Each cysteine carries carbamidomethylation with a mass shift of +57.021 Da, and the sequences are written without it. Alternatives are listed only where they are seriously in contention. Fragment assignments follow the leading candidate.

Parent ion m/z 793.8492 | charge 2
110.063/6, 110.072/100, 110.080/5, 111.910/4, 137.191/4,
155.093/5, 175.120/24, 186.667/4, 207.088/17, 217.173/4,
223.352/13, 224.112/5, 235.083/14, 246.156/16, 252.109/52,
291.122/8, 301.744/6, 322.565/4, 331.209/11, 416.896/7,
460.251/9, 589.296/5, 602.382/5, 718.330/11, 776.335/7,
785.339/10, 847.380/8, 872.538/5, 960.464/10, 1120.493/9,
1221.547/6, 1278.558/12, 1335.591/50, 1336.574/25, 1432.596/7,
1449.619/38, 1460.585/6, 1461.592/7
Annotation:
- 175.120: y1+
- 331.209: y3+
- 460.251: y4+
- 589.296: y5+
- 718.330: y6+
- 847.380: y7+
- 960.464: y8+
- 1120.493: y9+
- 1221.547: y10+
- 1278.558: y11+
- 1335.591: y12+
- 1449.619: y13+
- 252.109: b2+
- 1432.596: y13-NH3+
- 235.083: b2-NH3+
- 291.122: b3-H2O+
- 224.112: a2+
- 785.339: parent-NH3++
- 110.072: imm(H)
Rank 1: HNGGTCLEEEEGVR
Conf.: 0.99
Theoretical neutral mass: 1585.6791 Da
Backbone bonds with an ion: 12 of 13
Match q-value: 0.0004
Protein: Brevican core protein (BCAN, Q96GW7)
Neutral mass: 1585.684 Da
Cleavage: one end was not made by the enzyme
Stretches of unproven order: G12-V13

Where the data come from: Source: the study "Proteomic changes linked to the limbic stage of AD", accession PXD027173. Sample origin: Homo sapiens. Recorded for this sample: material: brain tissue, entorhinal cortex; clinical group: Alzheimer's disease (Braak stage III-IV); extract: NAS-d3 chemical acetylation, unenriched peptides (global proteome and acetylome). Peptides were generated by digestion with trypsin. Fragment spectra were generated by HCD and measured on Q Exactive HF.